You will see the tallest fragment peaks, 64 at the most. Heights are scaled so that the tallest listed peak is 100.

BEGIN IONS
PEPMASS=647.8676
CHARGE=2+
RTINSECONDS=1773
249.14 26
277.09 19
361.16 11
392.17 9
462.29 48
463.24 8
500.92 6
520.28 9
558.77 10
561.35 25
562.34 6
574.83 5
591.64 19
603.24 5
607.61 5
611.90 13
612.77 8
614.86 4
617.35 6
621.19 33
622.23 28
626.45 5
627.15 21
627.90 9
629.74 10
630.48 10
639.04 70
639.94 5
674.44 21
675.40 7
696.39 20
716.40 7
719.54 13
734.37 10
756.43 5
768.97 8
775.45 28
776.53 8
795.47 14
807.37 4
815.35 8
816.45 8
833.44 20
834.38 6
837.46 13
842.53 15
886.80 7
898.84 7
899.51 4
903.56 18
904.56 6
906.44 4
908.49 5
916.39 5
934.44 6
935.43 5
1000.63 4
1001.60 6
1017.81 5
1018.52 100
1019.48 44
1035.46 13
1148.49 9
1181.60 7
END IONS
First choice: LYDQTLVTTLK
Confidence: near certain, 99%
Mods: none
Cleavages seen: 10 of 10
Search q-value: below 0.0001
Protein's organism: Eubacterium limosum
Annotated peaks:
a(2): 249.14
b(2): 277.09
y(3): 361.16
b(3): 392.17
y(4): 462.29
y(4) isotope: 463.24
b(4): 520.28
y(5): 561.35
y(5) isotope: 562.34
y(10)^2+: 591.64
b(5)-18: 603.24
b(5): 621.19
p-18^2+: 639.04
y(6): 674.44
y(6) isotope: 675.40
b(6)-18: 716.40
b(6): 734.37
y(7): 775.45
y(7) isotope: 776.53
b(7)-18: 815.35
b(7): 833.44
b(7) isotope: 834.38
y(8): 903.56
y(8) isotope: 904.56
a(8): 906.44
b(8)-18: 916.39
b(8): 934.44
b(8) isotope: 935.43
y(9)-18: 1000.63
y(9)-17: 1001.60
y(9): 1018.52
y(9) isotope: 1019.48
b(9): 1035.46
b(10): 1148.49
y(10): 1181.60

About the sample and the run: In terms of species, the sample is from Eubacterium limosum. Proteins were proteolysed with trypsin. The instrument was Orbitrap Fusion. Fragment masses are of low resolution, good to about 0.5 m/z.